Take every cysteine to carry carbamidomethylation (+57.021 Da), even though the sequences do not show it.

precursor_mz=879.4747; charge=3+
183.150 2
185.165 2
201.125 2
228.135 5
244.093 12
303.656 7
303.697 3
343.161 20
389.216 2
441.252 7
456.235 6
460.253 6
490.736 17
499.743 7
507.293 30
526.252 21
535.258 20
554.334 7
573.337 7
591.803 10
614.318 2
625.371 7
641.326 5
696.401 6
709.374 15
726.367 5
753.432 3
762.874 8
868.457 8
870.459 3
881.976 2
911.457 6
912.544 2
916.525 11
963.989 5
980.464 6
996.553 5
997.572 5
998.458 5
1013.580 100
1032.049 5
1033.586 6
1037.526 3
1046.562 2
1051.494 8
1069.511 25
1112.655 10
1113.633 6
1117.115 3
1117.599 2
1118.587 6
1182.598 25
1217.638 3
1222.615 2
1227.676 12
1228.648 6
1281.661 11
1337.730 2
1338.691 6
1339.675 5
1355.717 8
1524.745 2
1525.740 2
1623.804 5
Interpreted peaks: {"y10": 1013.58, "y10^2": 507.29, "b13": 1182.60, "b12": 1069.51, "b12-H2O^2": 526.25, "internal-VQD": 343.16, "b12^2": 535.26, "b11-H2O^2": 490.74, "internal-QD": 244.09, "y12": 1227.68, "y9": 916.53, "b14": 1281.66, "b13^2": 591.80, "y11": 1112.66, "y13": 1355.72, "b12-H2O": 1051.49, "b16^2": 762.87, "internal-VPPF": 441.25, "internal-PPFVI": 554.33, "b11^2": 499.74, "y6": 573.34, "internal-PPFVIA": 625.37, "b10": 911.46, "y13-NH3": 1338.69, "b11-H2O": 980.46, "y5": 460.25, "b14^2": 641.33, "y10-NH3": 996.55, "internal-VQ": 228.14, "b7": 726.37, "b17": 1623.80, "b11": 998.46, "b16+i": 1525.74, "y4": 389.22, "b16": 1524.75, "y13-H2O": 1337.73}
First choice: IGAH[Oxidation]AM[Oxidation]LGGASALVQDVPPFVIAAGNK (0.65)

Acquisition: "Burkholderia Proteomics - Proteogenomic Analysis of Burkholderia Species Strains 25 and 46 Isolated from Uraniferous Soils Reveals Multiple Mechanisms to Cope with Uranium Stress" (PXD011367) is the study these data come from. The sample was taken from Burkholderia sp. H5.7(2011). Recorded for this sample: strain: SRS-46; genome: SAMN08567954; material: cells; treatment: untreated (no uranium); dose: 0 µM uranium; time: 1 day; medium: 4 M medium with 0.04% yeast extract. The protein sample was treated with trypsin for digestion. The mass spectrometer was Q Exactive.